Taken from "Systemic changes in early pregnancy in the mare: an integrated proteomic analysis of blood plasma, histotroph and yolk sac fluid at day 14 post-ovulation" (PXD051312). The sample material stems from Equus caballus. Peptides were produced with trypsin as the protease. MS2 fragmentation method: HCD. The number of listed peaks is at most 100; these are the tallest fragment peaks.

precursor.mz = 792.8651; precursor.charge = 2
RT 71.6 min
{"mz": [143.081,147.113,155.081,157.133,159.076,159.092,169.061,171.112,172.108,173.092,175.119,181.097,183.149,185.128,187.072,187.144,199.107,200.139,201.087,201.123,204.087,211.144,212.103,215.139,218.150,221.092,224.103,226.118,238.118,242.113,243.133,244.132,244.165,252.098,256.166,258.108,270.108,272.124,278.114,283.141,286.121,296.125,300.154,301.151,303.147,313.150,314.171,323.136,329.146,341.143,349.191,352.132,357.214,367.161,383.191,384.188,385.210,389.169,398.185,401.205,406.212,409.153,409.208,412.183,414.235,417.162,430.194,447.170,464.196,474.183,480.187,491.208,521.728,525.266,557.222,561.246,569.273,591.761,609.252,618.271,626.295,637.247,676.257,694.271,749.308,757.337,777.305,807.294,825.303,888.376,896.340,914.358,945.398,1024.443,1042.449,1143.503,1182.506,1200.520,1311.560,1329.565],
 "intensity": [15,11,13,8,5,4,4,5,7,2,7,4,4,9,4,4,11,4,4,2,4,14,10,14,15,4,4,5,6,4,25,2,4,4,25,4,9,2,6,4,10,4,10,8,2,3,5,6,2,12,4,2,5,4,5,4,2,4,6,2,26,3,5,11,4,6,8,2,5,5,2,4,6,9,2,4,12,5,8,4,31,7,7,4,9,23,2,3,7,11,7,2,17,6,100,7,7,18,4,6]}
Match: AALEGTPGMMGYGMAK (99%)
Modifications: none | Elemental formula: C67H109N17O21S3 | Mass error: +0.7 ppm | Share of listed intensity explained: 66% | Backbone bonds with an ion: 14 of 15 | From protein: Dihydropteridine reductase (QDPR, A0A9L0RPX9) | Residues: 137-152 | Neutral mass: 1583.716 Da | Stretches of unproven order: none
What each peak is: 143.08 (b_2), 147.11 (y_1), 155.08 (int. PG), 157.13 (int. AL-CO), 159.08 (int. GT), 169.06 (int. EG-H2O), 171.11 (int. TP-CO), 181.10 (int. TP-H2O), 185.13 (int. AL), 187.07 (int. EG), 199.11 (int. TP), 200.14 (y_2-H2O), 201.12 (y_2-NH3), 215.14 (int. LE-CO), 218.15 (y_2), 221.09 (int. GY), 243.13 (int. LE), 256.17 (b_3), 278.11 (int. GYG), 286.12 (int. PGM), 300.15 (int. LEG), 313.15 (int. GTPG), 314.17 (int. ALE), 349.19 (y_3), 352.13 (int. MGY), 357.21 (a_4), 385.21 (b_4), 401.21 (int. LEGT), 406.21 (y_4), 409.15 (int. MGYG), 417.16 (int. PGMM), 474.18 (int. PGMMG), 521.73 (y_10^2), 525.27 (b_6-H2O), 569.27 (y_5), 591.76 (y_12-H2O^2), 626.30 (y_6), 637.25 (int. PGMMGY), 757.34 (y_7), 888.38 (y_8), 945.40 (y_9), 1042.45 (y_10), 1143.50 (y_11), 1182.51 (y_12-H2O), 1200.52 (y_12), 1311.56 (y_13-H2O), 1329.57 (y_13)